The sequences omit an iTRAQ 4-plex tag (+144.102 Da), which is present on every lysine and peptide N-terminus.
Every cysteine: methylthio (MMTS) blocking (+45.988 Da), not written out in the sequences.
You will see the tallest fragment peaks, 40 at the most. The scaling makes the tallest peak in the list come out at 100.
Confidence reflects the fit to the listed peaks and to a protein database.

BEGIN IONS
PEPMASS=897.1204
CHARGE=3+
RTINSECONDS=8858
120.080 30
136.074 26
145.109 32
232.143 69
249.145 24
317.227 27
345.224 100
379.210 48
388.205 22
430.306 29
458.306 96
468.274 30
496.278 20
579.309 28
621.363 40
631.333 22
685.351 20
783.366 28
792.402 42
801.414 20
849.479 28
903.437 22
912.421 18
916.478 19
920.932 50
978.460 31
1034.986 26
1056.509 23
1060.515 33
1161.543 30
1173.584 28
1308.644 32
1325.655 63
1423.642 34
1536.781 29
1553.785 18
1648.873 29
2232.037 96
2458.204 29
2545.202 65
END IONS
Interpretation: SLIYLDGTELDFTREGLNEGFR
Probability correct: 0.90
Monoisotopic mass: 2688.3517 Da; Error: -4.6 ppm; Matched intensity: 72%; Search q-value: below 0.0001; Source protein: Iron-binding protein IscA (iscA, A0A179BIY2); Position in protein: 68-89; Precursor neutral mass: 2688.339 Da; Order not fixed by the main ion series: G7-E9, L10-D11, F12-E15, G16-E19, G20-R22
Marked peaks: 120.080 F immonium; 136.074 Y immonium; 145.109 intact tag; 232.143 b_1; 317.227 a_2; 345.224 b_2; 379.210 y_3; 430.306 a_3; 458.306 b_3; 621.363 b_4; 792.402 y_7; 849.479 b_6; 903.437 y_8-18; 912.421 y_16-17^2; 920.932 y_16^2; 978.460 y_17^2; 1034.986 y_18^2; 1060.515 y_9-17; 1161.543 y_10-17; 1308.644 y_11-17; 1325.655 y_11; 1423.642 y_12-17; 1553.785 y_13; 2232.037 y_19; 2458.204 y_21

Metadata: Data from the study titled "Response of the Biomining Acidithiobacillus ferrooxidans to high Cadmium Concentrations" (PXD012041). The material is from Acidithiobacillus ferrooxidans ATCC 53993. Conditions of this sample: strain: ATCC 53993; material: cells; itraq mix: control (114), adapted to 100 mM CdSO4 (115), 60 min shock in 75 mM CdSO4 (116). Proteolysis was carried out with trypsin. The instrument was TripleTOF 5600.